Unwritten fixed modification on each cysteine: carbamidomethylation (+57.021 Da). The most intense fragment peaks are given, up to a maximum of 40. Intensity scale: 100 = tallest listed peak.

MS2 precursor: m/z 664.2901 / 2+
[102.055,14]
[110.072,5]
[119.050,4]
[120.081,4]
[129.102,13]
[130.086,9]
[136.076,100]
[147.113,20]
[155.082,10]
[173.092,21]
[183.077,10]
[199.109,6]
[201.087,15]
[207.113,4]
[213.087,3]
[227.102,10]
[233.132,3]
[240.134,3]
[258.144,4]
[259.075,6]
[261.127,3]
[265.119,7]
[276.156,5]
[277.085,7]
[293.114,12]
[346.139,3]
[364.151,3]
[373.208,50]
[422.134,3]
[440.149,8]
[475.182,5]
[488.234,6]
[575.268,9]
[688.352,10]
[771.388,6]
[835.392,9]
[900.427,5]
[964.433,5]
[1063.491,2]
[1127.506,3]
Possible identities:
* EAYEM(ox)LSDPEK - 99%
Modified residues: oxidation on M5
Formula: C56H86N12O23S
Theoretical neutral mass: 1326.5649 Da
Error: +0.5 ppm
Intensity explained: 92%
Bond coverage: 9 of 10
Precursor neutral mass: 1326.566 Da
Order taken from the database: E1-A2
Ion assignments: 147.113 y1; 276.156 y2; 373.208 y3; 488.234 y4; 575.268 y5; 688.352 y6; 835.392 y7; 964.433 y8; 201.087 b2; 364.151 b3; 129.102 y1-H2O; 130.086 y1-NH3; 258.144 y2-H2O; 771.388 y7-CH4SO; 900.427 y8-CH4SO; 1063.491 y9-CH4SO; 183.077 b2-H2O; 346.139 b3-H2O; 475.182 b4-H2O; 102.055 a1; 173.092 a2; 199.109 PE-CO internal; 213.087 DP internal; 227.102 PE internal; 233.132 M(ox)L-CO internal; 259.075 EM(ox)-H2O internal; 261.127 M(ox)L internal; 265.119 YE-CO internal; 277.085 EM(ox) internal; 293.114 YE internal; 440.149 YEM(ox) internal; 136.076 immonium Y

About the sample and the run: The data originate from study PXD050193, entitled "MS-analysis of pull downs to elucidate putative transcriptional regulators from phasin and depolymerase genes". Source species: Cupriavidus necator H16. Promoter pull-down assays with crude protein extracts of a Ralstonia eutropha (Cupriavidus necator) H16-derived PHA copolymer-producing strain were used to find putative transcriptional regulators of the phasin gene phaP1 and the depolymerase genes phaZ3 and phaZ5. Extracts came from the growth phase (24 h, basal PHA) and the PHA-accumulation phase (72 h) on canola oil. Sample details: strain: Re2058/pCB113 (derived from H16); material: promoter pull-down eluate from crude protein extract; medium: mineral salts medium with canola oil and urea; treatment: promoter DNA pull-down. Proteins were cut into peptides with trypsin. Measured on Q Exactive HF. These are deconvoluted peaks, so an ion of higher charge, the precursor included, can appear at its 1+ m/z.